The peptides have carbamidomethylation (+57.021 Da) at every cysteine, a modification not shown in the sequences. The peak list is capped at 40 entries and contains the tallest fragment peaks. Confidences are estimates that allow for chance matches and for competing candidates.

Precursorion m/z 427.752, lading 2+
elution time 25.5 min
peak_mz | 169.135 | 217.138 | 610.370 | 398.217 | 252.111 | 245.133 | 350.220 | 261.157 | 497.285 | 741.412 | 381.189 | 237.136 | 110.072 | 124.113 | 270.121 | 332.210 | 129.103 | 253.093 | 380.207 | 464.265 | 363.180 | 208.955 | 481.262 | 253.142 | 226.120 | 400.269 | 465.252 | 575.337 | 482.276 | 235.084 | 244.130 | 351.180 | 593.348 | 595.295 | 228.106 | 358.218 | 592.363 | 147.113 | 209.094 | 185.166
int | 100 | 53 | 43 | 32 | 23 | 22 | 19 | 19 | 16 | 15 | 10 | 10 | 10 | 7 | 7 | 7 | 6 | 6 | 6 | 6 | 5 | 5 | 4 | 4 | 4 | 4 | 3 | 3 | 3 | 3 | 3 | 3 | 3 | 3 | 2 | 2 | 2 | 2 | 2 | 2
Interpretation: LMLVHNK (0.99)
Chemical formula: C38H67N11O9S
Matched intensity: 64%
Bonds covered: 6 of 6
Organism: Homo sapiens
Stretches of unproven order: none
Peak assignments: 110.072: imm(H), 129.103: y1-H2O, 147.113: y1, 217.138: a2, 237.136: int VH, 244.130: y2-NH3, 245.133: b2, 252.111: int HN, 261.157: y2, 350.220: int LVH, 351.180: int VHN, 358.218: b3, 380.207: y3-H2O, 381.189: y3-NH3, 398.217: y3, 464.265: int LVHN, 481.262: int MLVH, 497.285: y4, 593.348: y5-NH3, 610.370: y5, 741.412: y6

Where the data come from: The specimen is from Homo sapiens. Precursor fragmentation: HCD.